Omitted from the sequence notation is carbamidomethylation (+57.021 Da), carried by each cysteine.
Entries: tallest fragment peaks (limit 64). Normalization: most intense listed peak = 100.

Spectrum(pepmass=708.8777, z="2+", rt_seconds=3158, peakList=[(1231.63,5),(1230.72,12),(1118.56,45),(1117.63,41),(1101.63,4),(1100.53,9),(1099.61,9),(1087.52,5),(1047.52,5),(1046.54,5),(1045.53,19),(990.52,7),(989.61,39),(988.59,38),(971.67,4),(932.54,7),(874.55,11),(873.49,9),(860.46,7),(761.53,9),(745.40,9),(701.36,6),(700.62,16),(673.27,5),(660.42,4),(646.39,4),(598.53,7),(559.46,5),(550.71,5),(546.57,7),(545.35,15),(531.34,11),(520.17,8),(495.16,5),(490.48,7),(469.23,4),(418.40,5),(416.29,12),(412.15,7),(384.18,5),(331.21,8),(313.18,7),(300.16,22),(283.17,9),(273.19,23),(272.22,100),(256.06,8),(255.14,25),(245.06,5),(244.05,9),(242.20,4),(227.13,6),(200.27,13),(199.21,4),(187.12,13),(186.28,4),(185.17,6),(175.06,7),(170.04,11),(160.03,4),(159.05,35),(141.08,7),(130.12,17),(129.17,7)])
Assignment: WIEGGLTDELRK (0.99)
Modifications: none
Chemical formula: C63H101N17O20
Monoisotopic mass: 1415.7409 Da
Backbone bonds with an ion: 8 of 11
From protein: Oxidoreductase, aldo/keto reductase family (MSMEI_6564, I7FNY1)
Residues: 216-227
Taxon: Mycolicibacterium smegmatis
Order not fixed by the main ion series: L10-K12
Marked peaks:
y1-H2O: 129.17
y1-NH3: 130.12
a2: 272.22
b2-NH3: 283.17
b2: 300.16
y3: 416.29
b4-NH3: 469.23
y4: 545.35
y10^2+: 559.46
y5: 660.42
y6: 761.53
y7: 874.55
y9: 988.59
y10-H2O: 1099.61
y10-NH3: 1100.53
y10-NH3 isotope: 1101.63
y10: 1117.63
y11: 1230.72
y11 isotope: 1231.63

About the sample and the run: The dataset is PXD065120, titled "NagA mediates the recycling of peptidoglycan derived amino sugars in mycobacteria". Material from Mycolicibacterium smegmatis was analysed. Sample conditions: material: whole cells; medium: Middlebrook 7H9; time: mid-exponential phase (OD600 0.8); genotype: wild type. Enzymatic digestion was performed using trypsin. Analysis was carried out on Orbitrap Fusion. Low-resolution MS/MS; allow 0.5 m/z on fragment masses.